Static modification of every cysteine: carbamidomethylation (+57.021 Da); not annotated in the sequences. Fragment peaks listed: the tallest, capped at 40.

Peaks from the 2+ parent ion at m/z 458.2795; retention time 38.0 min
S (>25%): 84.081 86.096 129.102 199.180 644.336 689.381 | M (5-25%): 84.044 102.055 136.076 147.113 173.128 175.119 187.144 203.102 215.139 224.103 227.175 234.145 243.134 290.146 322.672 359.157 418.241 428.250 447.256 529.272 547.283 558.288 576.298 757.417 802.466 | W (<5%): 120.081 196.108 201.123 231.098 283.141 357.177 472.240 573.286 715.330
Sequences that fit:
- LILEGGVSK (confident)
Mods: none | Monoisotopic mass: 914.5437 Da | Precursor error: +0.8 ppm | Intensity explained: 69% | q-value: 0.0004 | Source protein: Ascorbate transporter (KIW84_033599, A0A9D4XX09)
Annotation: 86.096 = imm L/I | 689.381 = y7 | 199.180 = a2 | 129.102 = y1-H2O | 84.081 = imm K-NH3 | 447.256 = y5 | 576.298 = y6 | 227.175 = b2 | 234.145 = y2 | 558.288 = y6-H2O | 84.044 = imm E-H2O | 215.139 = int. LE-CO | 802.466 = y8 | 147.113 = y1 | 102.055 = imm E | 243.134 = int. LE | 357.177 = int. LEGG
Likely also present: M(+15.99)GKPGQTEITLKDDLPEKDR (5+, m/z 458.24): 175.119 = y1 | 290.146 = y2 | 418.241 = y3 | 547.283 = y4 | 644.336 = y5 | 757.417 = y6

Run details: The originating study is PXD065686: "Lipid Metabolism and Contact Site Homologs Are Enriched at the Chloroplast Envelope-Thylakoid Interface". The sample was sourced from Lathyrus oleraceus. The sample: material: chloroplast membrane fraction; extract: sucrose gradient membrane fraction, in-gel tryptic digest. The proteins were cleaved with trypsin. The data come from Orbitrap Eclipse.